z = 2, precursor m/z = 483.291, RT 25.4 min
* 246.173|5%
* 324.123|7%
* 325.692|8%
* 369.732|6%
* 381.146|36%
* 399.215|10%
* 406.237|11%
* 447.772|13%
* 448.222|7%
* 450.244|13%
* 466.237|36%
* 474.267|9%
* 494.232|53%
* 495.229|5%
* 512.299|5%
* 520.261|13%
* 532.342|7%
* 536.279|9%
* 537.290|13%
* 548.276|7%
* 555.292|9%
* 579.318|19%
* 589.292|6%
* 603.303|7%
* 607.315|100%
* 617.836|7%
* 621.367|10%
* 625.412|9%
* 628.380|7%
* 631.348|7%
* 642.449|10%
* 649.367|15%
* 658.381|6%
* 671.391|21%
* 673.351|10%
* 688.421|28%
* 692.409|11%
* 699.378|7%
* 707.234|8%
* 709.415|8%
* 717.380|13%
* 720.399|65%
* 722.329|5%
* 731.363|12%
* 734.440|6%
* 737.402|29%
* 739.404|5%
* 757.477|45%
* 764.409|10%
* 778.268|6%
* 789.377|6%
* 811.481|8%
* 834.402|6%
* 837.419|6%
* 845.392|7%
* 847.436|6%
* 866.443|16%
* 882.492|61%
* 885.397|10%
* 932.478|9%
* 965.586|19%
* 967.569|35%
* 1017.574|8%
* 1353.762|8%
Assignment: AHDGIILKV 0.99
Formula: C44H76N12O12; Matched intensity: 41%; Bond coverage: 7 of 8; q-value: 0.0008; Precursor neutral mass: 964.567 Da; Residues the ladder does not order: K8-V9
Peaks accounted for: 642.449 [y6], 757.477 [y7], 447.772 [y8++], 381.146 [b4], 494.232 [b5], 607.315 [b6], 720.399 [b7], 466.237 [a5], 579.318 [a6], 692.409 [a7], 399.215 [int(DGII)], 495.229 [b5 M+1]

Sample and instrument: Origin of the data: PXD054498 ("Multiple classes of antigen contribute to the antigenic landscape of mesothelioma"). Material from Homo sapiens was analysed. Sample details: material: pleural effusion cells; clinical group: epithelioid malignant pleural mesothelioma; extract: HLA class I peptides (W6/32 immunoprecipitation). Undigested sample; no protease applied. Measurements were performed with Bruker Daltonics timsTOF series as the instrument.